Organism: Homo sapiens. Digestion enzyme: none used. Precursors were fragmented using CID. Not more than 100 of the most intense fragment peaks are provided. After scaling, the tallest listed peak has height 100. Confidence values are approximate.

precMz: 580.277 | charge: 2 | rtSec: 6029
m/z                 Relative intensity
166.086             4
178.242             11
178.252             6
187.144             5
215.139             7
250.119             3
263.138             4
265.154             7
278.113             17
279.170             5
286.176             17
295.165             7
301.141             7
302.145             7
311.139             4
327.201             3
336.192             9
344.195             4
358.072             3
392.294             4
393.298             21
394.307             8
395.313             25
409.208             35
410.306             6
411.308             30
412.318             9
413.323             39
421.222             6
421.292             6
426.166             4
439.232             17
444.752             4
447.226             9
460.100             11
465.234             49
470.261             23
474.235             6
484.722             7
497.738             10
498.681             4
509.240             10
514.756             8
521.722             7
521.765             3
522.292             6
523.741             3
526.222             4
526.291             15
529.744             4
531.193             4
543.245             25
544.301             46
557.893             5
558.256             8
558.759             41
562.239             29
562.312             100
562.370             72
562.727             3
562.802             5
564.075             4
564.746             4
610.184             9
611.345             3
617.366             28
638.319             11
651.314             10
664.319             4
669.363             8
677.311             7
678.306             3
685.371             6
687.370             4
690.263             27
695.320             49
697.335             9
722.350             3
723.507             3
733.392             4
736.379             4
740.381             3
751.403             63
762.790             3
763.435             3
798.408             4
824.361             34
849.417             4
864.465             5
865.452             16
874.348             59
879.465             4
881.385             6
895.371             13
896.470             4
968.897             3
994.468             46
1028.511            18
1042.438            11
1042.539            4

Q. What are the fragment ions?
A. 166.086 (y1), 279.170 (y2), 336.192 (y3), 465.234 (y4), 651.314 (y5), 849.417 (y7), 311.139 (b2), 509.240 (b4), 695.320 (b5), 824.361 (b6), 881.385 (b7), 994.468 (b8), 447.226 (y4-H2O), 677.311 (b5-H2O)

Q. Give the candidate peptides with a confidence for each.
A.
#1 YFPTWEGLF: 99%

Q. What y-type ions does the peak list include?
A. y1, y2, y3, y4, y5 and y7.

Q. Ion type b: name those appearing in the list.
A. b2, b4, b5, b6, b7 and b8.

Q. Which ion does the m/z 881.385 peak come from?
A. m/z 881.385 is assigned as b7, that is, the first 7 residues (YFPTWEG), charge 1+.

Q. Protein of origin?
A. Pre-mRNA-processing-splicing factor 8 (PRPF8, Q6P2Q9), residues 1494 to 1502.